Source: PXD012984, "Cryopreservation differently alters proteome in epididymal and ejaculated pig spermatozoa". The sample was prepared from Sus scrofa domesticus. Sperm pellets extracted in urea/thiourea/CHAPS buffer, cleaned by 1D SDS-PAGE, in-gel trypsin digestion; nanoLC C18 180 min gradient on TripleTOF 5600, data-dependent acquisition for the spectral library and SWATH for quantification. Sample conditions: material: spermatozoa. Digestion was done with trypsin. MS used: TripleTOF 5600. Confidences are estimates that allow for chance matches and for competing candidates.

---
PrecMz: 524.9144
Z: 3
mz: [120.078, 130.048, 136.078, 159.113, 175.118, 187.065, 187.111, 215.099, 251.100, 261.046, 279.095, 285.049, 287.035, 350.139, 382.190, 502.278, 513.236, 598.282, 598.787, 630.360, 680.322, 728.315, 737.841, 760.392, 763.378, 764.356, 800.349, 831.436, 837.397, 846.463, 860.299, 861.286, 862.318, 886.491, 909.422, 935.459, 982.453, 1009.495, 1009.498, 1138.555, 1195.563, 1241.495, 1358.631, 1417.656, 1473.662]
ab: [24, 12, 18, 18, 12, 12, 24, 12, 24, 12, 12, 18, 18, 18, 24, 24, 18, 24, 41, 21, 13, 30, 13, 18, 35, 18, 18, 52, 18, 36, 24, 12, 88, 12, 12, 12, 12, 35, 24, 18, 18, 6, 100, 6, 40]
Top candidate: VDYGEYTDKNNVR (almost certain, 99%)
Theoretical neutral mass: 1571.7216 Da | Mass error: -0.1 ppm | Intensity explained: 35% | Backbone bonds with an ion: 8 of 12 | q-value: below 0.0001 | Taxon: Sus scrofa | Order taken from the database: Y6-D8, N10-V12
Assignments:
m/z 175.118: y1 +R
m/z 502.278: y4 +NNV
m/z 630.360: y5 +K
m/z 1009.498: y8 +YTD
m/z 1138.555: y9 +E
m/z 1195.563: y10 +G
m/z 598.282: y10^2
m/z 1358.631: y11 +Y
m/z 1473.662: y12 +D
m/z 215.099: b2 +VD
m/z 728.315: y12-H2O^2
m/z 187.111: a2
m/z 136.078: imm(Y)